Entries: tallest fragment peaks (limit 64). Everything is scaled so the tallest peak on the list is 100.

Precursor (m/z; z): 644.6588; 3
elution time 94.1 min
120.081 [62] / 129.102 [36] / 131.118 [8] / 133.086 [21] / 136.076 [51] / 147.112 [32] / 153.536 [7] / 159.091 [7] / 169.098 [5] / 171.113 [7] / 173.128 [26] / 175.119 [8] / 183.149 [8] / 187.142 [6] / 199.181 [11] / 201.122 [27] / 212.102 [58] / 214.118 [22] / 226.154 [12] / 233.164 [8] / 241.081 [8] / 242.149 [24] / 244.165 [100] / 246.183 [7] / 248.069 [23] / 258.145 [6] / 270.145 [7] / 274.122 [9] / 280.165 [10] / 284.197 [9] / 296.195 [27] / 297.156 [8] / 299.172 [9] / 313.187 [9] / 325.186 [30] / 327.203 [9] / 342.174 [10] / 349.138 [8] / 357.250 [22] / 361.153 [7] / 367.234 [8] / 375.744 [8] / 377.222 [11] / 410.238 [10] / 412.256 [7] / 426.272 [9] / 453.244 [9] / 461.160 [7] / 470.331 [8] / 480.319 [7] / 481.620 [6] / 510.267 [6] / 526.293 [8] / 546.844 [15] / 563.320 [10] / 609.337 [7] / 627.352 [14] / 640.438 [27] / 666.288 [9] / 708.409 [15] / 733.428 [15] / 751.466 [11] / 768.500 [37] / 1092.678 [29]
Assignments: 147.112 y1 +K, 246.183 y2 +V, 377.222 y3 +M, 563.320 y5 +SV, 733.428 y7 +GL, 248.069 b2 +SC(cam), 361.153 b3 +L, 666.288 b6 +TGF, 129.102 y1-H2O, 258.145 int(GLS), 120.081 imm. F, 136.076 imm. Y
Leading candidate: SC(cam)LTGFLQEYGLSVMVK - secure, 99%
Modifications: carbamidomethylation on C2
Molecular formula: C86H138N20O26S2
Calculated monoisotopic mass: 1930.9533 Da
Share of listed intensity explained: 25%
Cleavages seen: 8 of 16
From protein: NEDD8-activating enzyme E1 regulatory subunit (Nae1, Q8VBW6)
Protein's organism: Mus musculus
Neutral mass: 1930.955 Da
Likely also present: VTIAQGGVLPNIQAVLLPK, 3+, precursor 644.39. Ions: 201.122 b2, 244.165 y2, 357.250 y3, 470.331 y4, 640.438 y6, 768.500 y7, 1092.678 y10

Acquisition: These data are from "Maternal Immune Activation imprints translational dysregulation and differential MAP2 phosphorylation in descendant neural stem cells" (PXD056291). Biological source: Mus musculus. Conditions of this sample: material: neural stem cell line from fetal forebrain. Peptides were generated by digestion with trypsin. These spectra were measured on Q Exactive.